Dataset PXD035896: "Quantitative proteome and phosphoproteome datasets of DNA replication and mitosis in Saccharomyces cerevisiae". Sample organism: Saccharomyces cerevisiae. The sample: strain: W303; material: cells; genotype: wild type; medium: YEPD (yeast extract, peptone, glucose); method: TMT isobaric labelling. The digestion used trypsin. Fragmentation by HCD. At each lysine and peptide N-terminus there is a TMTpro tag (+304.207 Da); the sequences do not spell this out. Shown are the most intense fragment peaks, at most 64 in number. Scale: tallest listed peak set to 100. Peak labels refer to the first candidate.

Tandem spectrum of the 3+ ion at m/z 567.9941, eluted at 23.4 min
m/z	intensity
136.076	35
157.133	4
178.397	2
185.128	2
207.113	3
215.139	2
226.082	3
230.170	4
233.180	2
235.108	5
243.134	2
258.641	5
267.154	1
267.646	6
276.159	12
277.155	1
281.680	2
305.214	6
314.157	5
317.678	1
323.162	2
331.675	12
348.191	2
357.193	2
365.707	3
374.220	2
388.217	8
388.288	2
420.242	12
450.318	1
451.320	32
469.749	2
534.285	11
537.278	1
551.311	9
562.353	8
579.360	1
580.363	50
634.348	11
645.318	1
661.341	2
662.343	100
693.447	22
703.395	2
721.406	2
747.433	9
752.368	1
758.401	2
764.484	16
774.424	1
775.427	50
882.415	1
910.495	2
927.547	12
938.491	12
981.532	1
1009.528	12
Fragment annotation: [(451.320, "y1+"), (580.363, "y2+"), (693.447, "y3+"), (764.484, "y4+"), (927.547, "y5+"), (420.242, "b1+"), (534.285, "b2+"), (662.343, "b3+"), (775.427, "b4+"), (938.491, "b5+"), (1009.528, "b6+"), (562.353, "y2-H2O+"), (281.680, "y2-H2O++"), (645.318, "b3-NH3+"), (758.401, "b4-NH3+"), (634.348, "a3+"), (747.433, "a4+"), (910.495, "a5+"), (981.532, "a6+"), (157.133, "int(AI-CO)"), (185.128, "int(AI)"), (207.113, "int(YA-CO)"), (215.139, "int(IE-CO)"), (235.108, "int(YA)"), (243.134, "int(IE)"), (277.155, "int(IY)"), (348.191, "int(IYA)"), (136.076, "imm. Y"), (305.214, "tag ion")]
Interpretation: DNQIYAIEK [confident]
Calculated mass: 1700.9594 Da
Mass error: +0.6 ppm
Share of listed intensity explained: 82%
Bonds covered: 8 of 8
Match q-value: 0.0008
From protein: Nascent polypeptide-associated complex subunit alpha (EGD2, P38879)
Location: 44-52
Protein's organism: Saccharomyces cerevisiae
Observed mass: 1700.960 Da
Stretches of unproven order: none